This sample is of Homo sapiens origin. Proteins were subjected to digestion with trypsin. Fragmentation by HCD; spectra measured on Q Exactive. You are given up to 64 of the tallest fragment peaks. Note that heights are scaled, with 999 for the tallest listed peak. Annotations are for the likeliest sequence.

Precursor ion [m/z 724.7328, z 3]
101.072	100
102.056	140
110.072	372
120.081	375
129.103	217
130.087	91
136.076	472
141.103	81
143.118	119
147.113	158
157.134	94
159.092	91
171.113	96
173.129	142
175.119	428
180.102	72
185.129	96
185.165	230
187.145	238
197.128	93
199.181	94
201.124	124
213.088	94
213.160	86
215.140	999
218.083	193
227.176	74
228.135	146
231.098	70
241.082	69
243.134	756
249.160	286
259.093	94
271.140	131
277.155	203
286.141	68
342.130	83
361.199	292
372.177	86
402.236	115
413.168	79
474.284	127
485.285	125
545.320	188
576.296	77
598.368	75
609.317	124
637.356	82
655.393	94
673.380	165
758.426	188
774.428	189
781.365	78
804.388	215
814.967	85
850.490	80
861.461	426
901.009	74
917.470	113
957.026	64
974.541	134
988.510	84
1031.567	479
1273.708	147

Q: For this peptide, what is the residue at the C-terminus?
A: It is arginine (R).

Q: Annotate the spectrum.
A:
- y1 +R, 175.12
- y2 +W, 361.20
- y3 +I, 474.28
- y4 +A, 545.32
- y5 +Q, 673.38
- y6 +T, 774.43
- y7 +S, 861.46
- y8 +L, 974.54
- y9 +G, 1031.57
- y10 +K[+114.0429], 1273.71
- y10^2+, 637.36
- y11^2+ +K[+114.0429], 758.43
- y12^2+ +L, 814.97
- y13^2+ +A, 850.49
- y14^2+ +T, 901.01
- b2 +IE, 243.13
- b3 +E, 372.18
- y15-NH3^2+, 957.03
- a2, 215.14
- int. GL-CO, 143.12
- int. AL-CO, 157.13
- int. GL, 171.11
- int. LS-CO, 173.13
- int. AL, 185.13
- int. LS, 201.12
- int. ET-H2O, 213.09
- int. ET, 231.10
- int. EE-H2O, 241.08
- int. EE, 259.09
- int. K[+114.0429]K[+114.0429], 485.29
- int. LK[+114.0429]K[+114.0429], 598.37
- int. LK[+114.0429]K[+114.0429]G, 655.39
- imm Q, 101.07
- imm E, 102.06
- imm W, 159.09

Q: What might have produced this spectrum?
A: IEETALK[+114.0429]K[+114.0429]GLSTQAIWR, 0.90